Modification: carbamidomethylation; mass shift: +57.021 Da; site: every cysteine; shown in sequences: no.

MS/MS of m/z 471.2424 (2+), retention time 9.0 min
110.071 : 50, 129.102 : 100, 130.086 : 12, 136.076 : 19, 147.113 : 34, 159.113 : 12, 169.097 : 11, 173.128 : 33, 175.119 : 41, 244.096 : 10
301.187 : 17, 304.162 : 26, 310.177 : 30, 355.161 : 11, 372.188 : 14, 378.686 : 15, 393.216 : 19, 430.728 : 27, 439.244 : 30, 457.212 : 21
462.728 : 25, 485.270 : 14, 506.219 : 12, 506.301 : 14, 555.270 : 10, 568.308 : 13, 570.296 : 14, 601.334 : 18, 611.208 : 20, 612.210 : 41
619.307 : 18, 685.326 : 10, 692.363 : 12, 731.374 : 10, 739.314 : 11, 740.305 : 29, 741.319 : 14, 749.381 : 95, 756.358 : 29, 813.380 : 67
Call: KGADIM[+15.9949]YK
Estimated probability: 0.99
Formula: C41H68N10O13S
Mass error: +1.5 ppm
Share of listed intensity explained: 62%
Bonds covered: 7 of 7
Residues whose order the peaks leave open: none
Interpreted peaks: y1 at 147.113, y2 at 310.177, y3 at 457.212, y4 at 570.296, y5 at 685.326, y6 at 756.358, y6++ at 378.686, y7 at 813.380, b4 at 372.188, b5 at 485.270, y1-H2O at 129.102, y1-NH3 at 130.086, y3-CH4SO at 393.216, y4-CH4SO at 506.301, y6-CH4SO at 692.363, y7-CH4SO at 749.381, b2-NH3 at 169.097, b4-NH3 at 355.161, b6-CH4SO at 568.308, b7-CH4SO at 731.374, prec-CH4SO++ at 439.244, prec-NH3++ at 462.728, internal-GAD at 244.096, imm Y at 136.076

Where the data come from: This sample is of Bos taurus origin. Experimental condition: strain: Holstein; material: rumen epithelium. Peptides were produced with trypsin as the protease. For these measurements the instrument was Q Exactive HF and fragmentation was done by HCD.